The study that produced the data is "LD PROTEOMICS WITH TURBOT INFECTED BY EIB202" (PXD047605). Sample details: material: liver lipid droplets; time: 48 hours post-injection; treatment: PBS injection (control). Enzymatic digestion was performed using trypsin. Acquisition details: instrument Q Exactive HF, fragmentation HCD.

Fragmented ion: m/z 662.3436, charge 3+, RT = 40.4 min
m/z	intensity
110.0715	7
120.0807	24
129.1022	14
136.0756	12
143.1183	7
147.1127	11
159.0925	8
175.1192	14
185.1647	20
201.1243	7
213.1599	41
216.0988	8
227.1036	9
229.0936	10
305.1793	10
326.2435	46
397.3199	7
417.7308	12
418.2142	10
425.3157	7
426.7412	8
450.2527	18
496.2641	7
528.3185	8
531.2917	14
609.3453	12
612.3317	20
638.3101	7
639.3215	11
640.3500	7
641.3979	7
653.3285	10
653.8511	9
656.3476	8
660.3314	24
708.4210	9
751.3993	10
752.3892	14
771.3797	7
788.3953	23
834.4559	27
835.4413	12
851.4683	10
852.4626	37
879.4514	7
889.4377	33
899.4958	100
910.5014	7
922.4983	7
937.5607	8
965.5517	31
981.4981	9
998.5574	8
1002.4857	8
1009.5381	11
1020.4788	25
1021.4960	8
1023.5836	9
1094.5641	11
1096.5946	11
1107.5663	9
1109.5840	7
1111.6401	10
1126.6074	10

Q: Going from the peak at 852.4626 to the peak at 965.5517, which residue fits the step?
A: The match is leucine or isoleucine (L/I): gap 113.0891, residue mass 113.0841.

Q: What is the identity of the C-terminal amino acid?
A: Arginine, symbol R.

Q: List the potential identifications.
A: RPNQLVGSIMTQELENR
Confidence: high, 99%
Runners-up: n/a

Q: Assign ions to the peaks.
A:
mz,ion
852.4626,b8
889.4377,y7
965.5517,b9
834.4559,b8-18
1020.4788,y8
660.3314,y5
788.3953,y6
531.2917,y4
175.1192,y1
417.7308,b8-18^2
835.4413,b8-17
609.3453,b5
639.3215,y11^2
1096.5946,b10
305.1793,b5^2
708.4210,b6
426.7412,b8^2
1002.4857,y8-18
937.5607,a9
656.3476,prec-18^3
496.2641,b4

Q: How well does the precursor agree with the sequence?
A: Error -3.5 ppm vs. calculated m/z 662.3459.

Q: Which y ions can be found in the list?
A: y1, y4, y5, y6, y7, y8 and y11.

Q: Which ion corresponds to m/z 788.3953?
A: The m/z 788.3953 peak is y6, meaning the last 6 residues (QELENR), charge 1+.